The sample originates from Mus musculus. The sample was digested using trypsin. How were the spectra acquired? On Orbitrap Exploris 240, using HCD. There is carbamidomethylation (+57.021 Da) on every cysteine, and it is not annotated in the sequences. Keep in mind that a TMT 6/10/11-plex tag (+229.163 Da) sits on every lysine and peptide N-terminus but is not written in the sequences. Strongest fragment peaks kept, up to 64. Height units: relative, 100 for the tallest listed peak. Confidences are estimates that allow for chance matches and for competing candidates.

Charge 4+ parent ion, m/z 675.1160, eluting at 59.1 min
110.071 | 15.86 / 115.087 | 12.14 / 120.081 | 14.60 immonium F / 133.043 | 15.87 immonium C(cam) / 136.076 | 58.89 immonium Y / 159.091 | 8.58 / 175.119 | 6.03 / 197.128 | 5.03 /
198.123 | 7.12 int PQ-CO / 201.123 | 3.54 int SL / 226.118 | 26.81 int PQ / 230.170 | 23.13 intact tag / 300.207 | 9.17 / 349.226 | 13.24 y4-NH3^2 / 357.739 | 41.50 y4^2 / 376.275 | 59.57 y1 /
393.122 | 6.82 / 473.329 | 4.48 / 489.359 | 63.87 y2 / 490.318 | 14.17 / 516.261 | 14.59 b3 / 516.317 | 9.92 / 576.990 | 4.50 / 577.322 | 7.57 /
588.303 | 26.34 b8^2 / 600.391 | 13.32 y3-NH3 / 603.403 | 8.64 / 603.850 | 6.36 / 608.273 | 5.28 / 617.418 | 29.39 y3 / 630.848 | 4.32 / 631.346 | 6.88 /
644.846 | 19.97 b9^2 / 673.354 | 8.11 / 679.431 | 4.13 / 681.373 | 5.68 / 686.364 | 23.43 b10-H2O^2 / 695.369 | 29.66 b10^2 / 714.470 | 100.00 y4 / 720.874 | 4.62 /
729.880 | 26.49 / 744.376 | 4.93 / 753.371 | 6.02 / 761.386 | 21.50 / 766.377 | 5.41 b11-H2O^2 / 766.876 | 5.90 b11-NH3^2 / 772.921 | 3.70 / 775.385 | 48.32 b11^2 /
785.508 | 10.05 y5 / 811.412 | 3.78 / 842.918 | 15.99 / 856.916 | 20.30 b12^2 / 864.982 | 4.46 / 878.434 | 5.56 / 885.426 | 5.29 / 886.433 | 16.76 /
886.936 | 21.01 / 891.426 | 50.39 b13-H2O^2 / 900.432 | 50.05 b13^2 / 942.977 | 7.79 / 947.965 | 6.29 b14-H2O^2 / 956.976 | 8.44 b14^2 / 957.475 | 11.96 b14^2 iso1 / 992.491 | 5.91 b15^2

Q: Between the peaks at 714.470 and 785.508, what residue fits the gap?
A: Delta = 71.038; match: alanine (A) (residue mass 71.037).

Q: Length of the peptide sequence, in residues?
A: 19 residues in total.

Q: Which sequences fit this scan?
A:
1) GNDQVRFELTCYSLAPQIK, probability 0.99

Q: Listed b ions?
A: b3, b8, b9, b10, b11, b12, b13, b14 and b15.

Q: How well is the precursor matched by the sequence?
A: Expected m/z 675.1163; deviation -0.5 ppm.

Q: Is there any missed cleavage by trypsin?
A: Missed cleavages: 1; C-terminal to R6.

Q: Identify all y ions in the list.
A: y1, y2, y3, y4 and y5.